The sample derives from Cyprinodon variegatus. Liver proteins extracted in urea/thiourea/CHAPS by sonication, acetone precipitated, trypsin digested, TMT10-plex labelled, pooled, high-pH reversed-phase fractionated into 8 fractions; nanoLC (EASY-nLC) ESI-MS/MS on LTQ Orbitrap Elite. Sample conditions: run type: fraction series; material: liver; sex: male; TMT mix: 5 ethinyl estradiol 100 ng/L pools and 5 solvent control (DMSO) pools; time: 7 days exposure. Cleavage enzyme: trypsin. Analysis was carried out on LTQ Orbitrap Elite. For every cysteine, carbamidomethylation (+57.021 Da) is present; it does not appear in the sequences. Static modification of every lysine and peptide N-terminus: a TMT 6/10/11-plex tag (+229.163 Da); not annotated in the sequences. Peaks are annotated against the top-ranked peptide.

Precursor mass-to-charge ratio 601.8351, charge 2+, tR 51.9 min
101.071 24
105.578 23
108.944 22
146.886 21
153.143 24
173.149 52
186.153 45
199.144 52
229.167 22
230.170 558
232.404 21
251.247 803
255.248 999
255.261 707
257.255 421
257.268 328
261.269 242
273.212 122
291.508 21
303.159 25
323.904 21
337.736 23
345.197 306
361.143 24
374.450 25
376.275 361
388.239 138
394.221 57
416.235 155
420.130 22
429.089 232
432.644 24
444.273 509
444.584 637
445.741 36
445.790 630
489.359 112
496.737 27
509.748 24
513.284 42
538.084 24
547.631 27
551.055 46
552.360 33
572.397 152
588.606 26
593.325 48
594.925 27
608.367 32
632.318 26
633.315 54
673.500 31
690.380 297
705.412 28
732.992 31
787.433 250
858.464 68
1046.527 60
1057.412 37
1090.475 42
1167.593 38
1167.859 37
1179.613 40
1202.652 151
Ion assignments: 230.170 cleaved tag, 345.197 b1, 376.275 y1, 388.239 a2, 394.221 y5 2+, 416.235 b2, 513.284 b3, 593.325 y3, 690.380 y4, 787.433 y5, 858.464 y6, 1202.652 precursor
Candidate: DAPPGCK
Probability correct: 99%
Modifications: only the fixed ones | Formula: C46[13C]8H89N11[15N]2O15S | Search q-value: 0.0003 | From protein: Peptidyl arginine deiminase, type II (A0A3Q2GPP6) | Taxon: Cyprinodon variegatus | Precursor neutral mass: 1201.656 Da | Stretches of unproven order: G5-C6